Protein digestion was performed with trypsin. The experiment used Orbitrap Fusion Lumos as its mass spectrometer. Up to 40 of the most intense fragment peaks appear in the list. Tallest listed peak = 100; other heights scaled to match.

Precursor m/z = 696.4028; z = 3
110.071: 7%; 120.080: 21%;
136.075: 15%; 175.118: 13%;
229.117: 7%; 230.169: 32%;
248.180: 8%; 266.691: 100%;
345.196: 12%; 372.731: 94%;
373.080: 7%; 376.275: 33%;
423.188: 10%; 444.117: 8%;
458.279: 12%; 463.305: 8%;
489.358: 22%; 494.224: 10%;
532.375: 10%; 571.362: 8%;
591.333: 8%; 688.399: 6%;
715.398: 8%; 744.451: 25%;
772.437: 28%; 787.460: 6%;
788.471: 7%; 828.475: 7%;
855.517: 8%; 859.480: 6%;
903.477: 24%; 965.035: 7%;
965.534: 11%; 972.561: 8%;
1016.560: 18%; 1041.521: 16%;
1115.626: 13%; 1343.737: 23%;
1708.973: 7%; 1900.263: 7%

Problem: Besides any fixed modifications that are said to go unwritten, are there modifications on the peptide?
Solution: Yes, report a TMT 6/10/11-plex tag on the N-terminus and a TMT 6/10/11-plex tag on K13.

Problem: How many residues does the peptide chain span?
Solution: 14 amino acid residues.

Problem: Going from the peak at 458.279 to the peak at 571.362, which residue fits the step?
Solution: Observed difference: 113.083. Matching residue: leucine or isoleucine (L/I). Residue mass: 113.084.

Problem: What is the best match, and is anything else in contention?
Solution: [TMT6plex]-DLLSNMLVIDPDK[TMT6plex]R
How sure: very high

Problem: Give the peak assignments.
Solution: 175.118 y1; 532.375 y2; 266.691 y2^2; 744.451 y4; 372.731 y4^2; 859.480 y5; 972.561 y6; 715.398 y10^2; 345.196 b1; 458.279 b2; 571.362 b3; 772.437 b5; 903.477 b6; 1016.560 b7; 1115.626 b8; 1343.737 b10; 229.117 int. ID; 230.169 whole tag

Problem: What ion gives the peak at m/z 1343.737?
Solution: m/z 1343.737 is b10: the first 10 residues (DLLSNMLVID), charge 1+.